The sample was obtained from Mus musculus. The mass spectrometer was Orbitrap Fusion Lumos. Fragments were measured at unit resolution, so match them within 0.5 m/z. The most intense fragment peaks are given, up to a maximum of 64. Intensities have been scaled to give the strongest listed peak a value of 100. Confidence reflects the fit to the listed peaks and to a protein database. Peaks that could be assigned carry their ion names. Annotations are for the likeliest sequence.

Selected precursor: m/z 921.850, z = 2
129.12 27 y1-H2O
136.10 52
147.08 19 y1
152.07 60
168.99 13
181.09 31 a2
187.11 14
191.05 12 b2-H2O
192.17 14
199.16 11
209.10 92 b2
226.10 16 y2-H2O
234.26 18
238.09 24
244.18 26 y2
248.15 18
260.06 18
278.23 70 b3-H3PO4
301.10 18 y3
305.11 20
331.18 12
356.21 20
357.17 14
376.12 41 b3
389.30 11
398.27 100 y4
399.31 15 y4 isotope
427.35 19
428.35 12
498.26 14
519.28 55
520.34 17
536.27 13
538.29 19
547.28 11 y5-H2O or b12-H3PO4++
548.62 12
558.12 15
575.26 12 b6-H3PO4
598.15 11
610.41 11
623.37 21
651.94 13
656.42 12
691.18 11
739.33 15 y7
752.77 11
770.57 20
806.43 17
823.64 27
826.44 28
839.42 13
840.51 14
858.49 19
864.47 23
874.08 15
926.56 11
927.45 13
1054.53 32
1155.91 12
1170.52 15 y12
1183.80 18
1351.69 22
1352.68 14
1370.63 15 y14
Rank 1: AHS(ph)PAEGASSESSS(ph)PGPK
Posterior probability: 85%
Other contenders: AHS(ph)PAEGASSESS(ph)SPGPK 10%
Modifications: phosphorylation on S3 and phosphorylation on S14 | Calculated mass: 1841.6870 Da | Share of listed intensity explained: 38% | Protein: Folliculin (Flcn, Q8QZS3) | Position in protein: 60-77 | Precursor neutral mass: 1841.685 Da | Stretches of unproven order: A1-H2, A5-E6, G7-E11, S12-S14